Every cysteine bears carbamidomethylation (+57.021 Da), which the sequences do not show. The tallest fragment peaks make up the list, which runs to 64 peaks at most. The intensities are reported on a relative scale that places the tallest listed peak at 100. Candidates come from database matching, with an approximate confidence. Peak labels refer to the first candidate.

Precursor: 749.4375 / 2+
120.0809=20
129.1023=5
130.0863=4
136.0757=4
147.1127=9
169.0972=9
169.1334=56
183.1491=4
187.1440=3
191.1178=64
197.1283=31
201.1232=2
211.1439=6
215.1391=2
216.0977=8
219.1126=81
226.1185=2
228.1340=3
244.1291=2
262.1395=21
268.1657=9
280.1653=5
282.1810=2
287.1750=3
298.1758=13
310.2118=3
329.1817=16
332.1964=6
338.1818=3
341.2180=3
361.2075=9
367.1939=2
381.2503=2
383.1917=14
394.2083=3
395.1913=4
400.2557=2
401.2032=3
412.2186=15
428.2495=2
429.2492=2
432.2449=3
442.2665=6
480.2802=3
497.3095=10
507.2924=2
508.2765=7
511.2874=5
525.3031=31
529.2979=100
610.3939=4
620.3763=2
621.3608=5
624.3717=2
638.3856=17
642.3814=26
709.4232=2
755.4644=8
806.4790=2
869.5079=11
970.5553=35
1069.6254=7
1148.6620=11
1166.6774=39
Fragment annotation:
- y1, 147.1127
- y2, 262.1395
- y3, 361.2075
- y4, 432.2449
- y5, 529.2979
- y6, 642.3814
- y7, 755.4644
- y8, 869.5079
- y9, 970.5553
- y10, 1069.6254
- y11, 1166.6774
- b2, 219.1126
- b3, 332.1964
- b4, 429.2492
- y1-H2O, 129.1023
- y1-NH3, 130.0863
- y2-H2O, 244.1291
- y5-H2O, 511.2874
- y6-H2O, 624.3717
- y11-H2O, 1148.6620
- a2, 191.1178
- int. PA, 169.0972
- int. PV-CO, 169.1334
- int. LP-CO, 183.1491
- int. PV, 197.1283
- int. VT, 201.1232
- int. LP, 211.1439
- int. TN, 216.0977
- int. NI, 228.1340
- int. PAV, 268.1657
- int. PVT-H2O, 280.1653
- int. IPA, 282.1810
- int. PVT, 298.1758
- int. LPV, 310.2118
- int. TNI, 329.1817
- int. NII, 341.2180
- int. IPAV, 381.2503
- int. PAVD, 383.1917
- int. PVTN, 412.2186
- int. VTNI, 428.2495
- int. TNII, 442.2665
- int. PVTNI, 525.3031
- int. PVTNII, 638.3856
- immonium F, 120.0809
Possible sequences:
1. AFLPVTNIIPAVDK [99%]
PTMs: none | Elemental formula: C71H116N16O19 | Calculated mass: 1496.8603 Da | Error: +0.1 ppm | Residues the ladder does not order: A1-F2

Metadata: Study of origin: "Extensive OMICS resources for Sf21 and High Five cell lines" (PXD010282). The study's record names Spodoptera frugiperda and Trichoplusia ni. Conditions of this sample: strain: Sf21; material: cells; extract: tryptic peptides, high pH reversed-phase prefractionated; method: MaxQuant Andromeda peak list, HCD FTMS. For digestion, trypsin was used. The software merged each recognised isotope cluster into one peak at charge 1.